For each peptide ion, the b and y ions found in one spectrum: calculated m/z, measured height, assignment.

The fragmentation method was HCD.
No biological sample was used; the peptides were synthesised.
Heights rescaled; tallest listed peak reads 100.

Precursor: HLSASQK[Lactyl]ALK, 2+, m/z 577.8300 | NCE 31
147.113=19.6% [y1];
251.150=100.0% [b2];
260.197=11.2% [y2];
312.659=0.1% [b6^2+];
331.234=6.8% [y3];
338.182=5.7% [b3];
409.219=3.4% [b4];
412.717=15.4% [b7^2+];
448.235=4.2% [b8^2+];
452.759=0.1% [y8^2+];
496.251=1.9% [b5];
504.777=0.3% [b9^2+];
509.301=1.0% [y9^2+];
531.350=6.5% [y4];
624.310=4.1% [b6];
659.409=3.0% [y5];
746.441=6.9% [y6];
817.478=9.6% [y7];
824.426=5.8% [b7];
895.463=13.3% [b8];
904.510=91.5% [y8];
1008.547=5.7% [b9];
1017.594=29.8% [y9]

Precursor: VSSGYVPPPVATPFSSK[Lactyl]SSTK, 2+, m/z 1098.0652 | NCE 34
147.113=16.1% [y1];
494.225=31.9% [b5];
753.396=100.0% [y14^2+];
796.405=36.1% [y7];
801.922=39.0% [y15^2+];
1040.526=87.7% [y9];
1141.573=25.7% [y10];
1212.611=34.6% [y11];
1408.732=41.8% [y13];
1505.785=54.3% [y14];
1602.837=87.1% [y15]

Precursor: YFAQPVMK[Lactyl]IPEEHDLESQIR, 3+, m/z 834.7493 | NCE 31
175.119=22.8% [y1];
288.203=4.0% [y2];
311.139=72.1% [b2];
373.214=0.5% [y6^2+];
382.176=25.2% [b3];
416.262=0.8% [y3];
503.294=17.2% [y4];
510.235=5.4% [b4];
624.328=0.4% [b10^2+];
628.299=3.6% [y10^2+];
632.336=2.6% [y5];
676.826=41.1% [y11^2+];
706.356=4.2% [b6];
733.368=7.2% [y12^2+];
745.420=10.6% [y6];
753.371=2.8% [b12^2+];
833.426=5.9% [y13^2+];
837.396=6.2% [b7];
860.447=13.0% [y7];
898.946=8.7% [y14^2+];
997.007=34.0% [y16^2+];
997.506=48.2% [y8];
1000.477=2.3% [b16^2+];
1126.549=7.0% [y9];
1255.591=5.6% [y10];
1352.644=100.0% [y11];
1465.728=22.8% [y12];
1665.844=2.0% [y13];
1796.885=0.7% [y14]

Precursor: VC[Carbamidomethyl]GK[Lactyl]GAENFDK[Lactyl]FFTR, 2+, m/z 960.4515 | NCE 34
175.119=100.0% [y1];
276.167=26.5% [y2];
317.128=65.4% [b3];
423.235=42.0% [y3];
570.303=35.9% [y4];
574.265=6.4% [b5];
575.745=3.9% [b10^2+];
702.333=23.7% [y11^2+];
770.420=92.5% [y5];
885.446=30.7% [y6];
1032.515=23.4% [y7];
1146.558=37.3% [y8];
1275.600=31.6% [y9];
1346.638=20.4% [y10];
1403.659=80.9% [y11];
1603.775=7.2% [y12];
1660.797=19.9% [y13]

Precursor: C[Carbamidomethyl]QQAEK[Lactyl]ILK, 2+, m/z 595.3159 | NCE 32
147.113=52.3% [y1];
260.197=35.8% [y2];
287.202=2.0% [y4^2+];
351.723=0.5% [y5^2+];
373.281=15.1% [y3];
451.271=5.9% [y7^2+];
465.721=2.1% [b7^2+];
573.397=33.2% [y4];
702.440=35.1% [y5];
773.477=65.3% [y6];
901.535=100.0% [y7];
1029.594=10.0% [y8]

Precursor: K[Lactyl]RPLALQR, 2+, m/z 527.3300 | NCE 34
175.119=46.1% [y1];
244.153=1.6% [y4^2+];
303.178=3.2% [y2];
319.703=3.1% [b5^2+];
349.221=7.1% [y6^2+];
357.224=28.3% [b2];
376.245=3.1% [b6^2+];
416.262=4.1% [y3];
427.272=3.7% [y7^2+];
440.274=1.4% [b7^2+];
487.299=7.5% [y4];
567.361=5.6% [b4];
600.383=3.6% [y5];
638.398=28.3% [b5];
697.436=100.0% [y6];
751.482=28.5% [b6];
879.541=27.6% [b7]

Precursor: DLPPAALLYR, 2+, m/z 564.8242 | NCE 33
175.119=9.3% [y1];
229.118=7.0% [b2];
326.171=1.2% [b3];
338.182=4.1% [y2];
402.242=52.6% [y7^2+];
450.769=100.0% [y8^2+];
451.266=59.0% [y3];
564.350=8.9% [y4];
565.298=2.6% [b6];
635.388=16.0% [y5];
706.425=23.4% [y6];
791.466=4.3% [b8];
803.477=86.9% [y7];
900.530=30.0% [y8]

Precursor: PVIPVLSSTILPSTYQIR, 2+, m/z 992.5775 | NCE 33
175.119=14.9% [y1];
197.128=100.0% [b2];
310.213=35.2% [b3];
407.265=7.3% [b4];
506.334=6.6% [b5];
619.418=2.6% [b6];
767.405=3.5% [y6];
793.482=3.3% [b8];
864.457=51.7% [y7];
977.541=29.3% [y8];
1090.625=14.2% [y9];
1191.673=14.4% [y10];
1278.705=15.8% [y11];
1365.737=31.1% [y12];
1478.821=21.7% [y13];
1577.890=5.1% [y14];
1674.943=53.1% [y15]

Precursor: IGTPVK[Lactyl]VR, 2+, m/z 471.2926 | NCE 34
171.113=25.7% [b2];
175.119=20.1% [y1];
272.160=6.0% [b3];
274.187=7.7% [y2];
287.190=1.3% [y4^2+];
334.703=0.3% [b6^2+];
335.716=50.3% [y5^2+];
369.213=0.6% [b4];
386.240=2.3% [y6^2+];
474.303=35.3% [y3];
573.372=37.2% [y4];
668.398=2.2% [b6];
670.425=100.0% [y5];
771.472=7.8% [y6];
828.494=35.3% [y7]